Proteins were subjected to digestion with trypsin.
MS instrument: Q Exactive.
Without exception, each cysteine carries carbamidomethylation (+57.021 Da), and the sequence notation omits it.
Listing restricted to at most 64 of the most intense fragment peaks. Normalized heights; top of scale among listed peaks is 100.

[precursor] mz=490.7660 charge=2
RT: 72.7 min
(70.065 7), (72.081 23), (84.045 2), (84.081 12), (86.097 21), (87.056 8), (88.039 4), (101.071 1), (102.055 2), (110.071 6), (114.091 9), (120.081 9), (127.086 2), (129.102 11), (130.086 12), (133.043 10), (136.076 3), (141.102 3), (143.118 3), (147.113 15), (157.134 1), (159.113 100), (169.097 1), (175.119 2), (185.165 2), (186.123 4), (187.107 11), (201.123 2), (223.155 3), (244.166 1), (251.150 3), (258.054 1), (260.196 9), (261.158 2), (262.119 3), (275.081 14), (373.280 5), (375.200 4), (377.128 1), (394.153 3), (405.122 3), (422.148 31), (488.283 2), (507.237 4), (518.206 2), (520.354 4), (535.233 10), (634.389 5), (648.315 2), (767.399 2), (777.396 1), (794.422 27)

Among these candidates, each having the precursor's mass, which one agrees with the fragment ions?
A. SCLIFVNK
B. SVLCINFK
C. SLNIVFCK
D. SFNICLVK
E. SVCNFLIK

Option E, SVCNFLIK.

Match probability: 99%
Ion assignments: 147.113: y1, 260.196: y2, 373.280: y3, 520.354: y4, 634.389: y5, 794.422: y6, 187.107: b2, 129.102: y1-H2O, 130.086: y1-NH3, 777.396: y6-NH3, 169.097: b2-H2O, 159.113: a2, 261.158: internal FL, 262.119: internal NF, 275.081: internal CN, 375.200: internal NFL, 422.148: internal CNF, 488.283: internal NFLI, 535.233: internal CNFL, 72.081: Imm-V, 84.081: Imm-K-NH3, 86.097: Imm-L/I, 87.056: Imm-N, 120.081: Imm-F, 133.043: Imm-C(cam)